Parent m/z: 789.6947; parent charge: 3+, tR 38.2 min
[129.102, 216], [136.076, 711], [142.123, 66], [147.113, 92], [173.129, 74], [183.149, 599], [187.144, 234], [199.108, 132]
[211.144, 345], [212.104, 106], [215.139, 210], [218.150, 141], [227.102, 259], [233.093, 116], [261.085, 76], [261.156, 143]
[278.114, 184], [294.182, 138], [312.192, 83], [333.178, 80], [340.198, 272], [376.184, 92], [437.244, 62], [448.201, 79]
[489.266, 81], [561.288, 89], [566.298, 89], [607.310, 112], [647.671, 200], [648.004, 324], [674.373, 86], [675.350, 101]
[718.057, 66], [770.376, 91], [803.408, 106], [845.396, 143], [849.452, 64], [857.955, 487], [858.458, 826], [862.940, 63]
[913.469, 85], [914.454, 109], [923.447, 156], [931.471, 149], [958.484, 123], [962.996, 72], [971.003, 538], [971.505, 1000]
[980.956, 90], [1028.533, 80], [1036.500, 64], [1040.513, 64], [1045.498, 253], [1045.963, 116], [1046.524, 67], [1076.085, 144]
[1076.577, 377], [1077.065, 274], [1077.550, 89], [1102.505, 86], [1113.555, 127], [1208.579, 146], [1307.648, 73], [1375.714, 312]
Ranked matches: {"YNEDGVGGMHVYSPWWLDNK": "good"}
Modified residues: none
Theoretical neutral mass: 2366.0426 Da
Precursor error: +8.3 ppm
Intensity explained: 23%
Backbone bonds with an ion: 14 of 19
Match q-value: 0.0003
Source protein: Fumarate reductase/succinate dehydrogenase flavoprotein domain protein (Celly_2588, F0RIR1)
Protein's organism: Cellulophaga lytica
Observed mass: 2366.062 Da
Peptide ends: one end was not made by the enzyme
Order taken from the database: G5-V6, G7-H10, P14-W15
Peak labels: y_1 147.113, y_2 261.156, y_3 376.184, y_4 489.266, y_5 675.350, y_7 958.484, y_8 1045.498, y_9 1208.579, y_10 1307.648, y_14 2+ 845.396, y_16 2+ 923.447, y_17 2+ 980.956, y_19 2+ 1102.505, b_2 278.114, y_1-H2O 129.102, b_2-NH3 261.085, immonium Y 136.076

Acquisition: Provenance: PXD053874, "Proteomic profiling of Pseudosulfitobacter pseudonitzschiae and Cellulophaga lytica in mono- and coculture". Organisms in this study: Cellulophaga lytica and Pseudosulfitobacter pseudonitzschiae. Enzymatic digestion was performed using trypsin. Spectra were recorded on Orbitrap Exploris 480 using HCD fragmentation.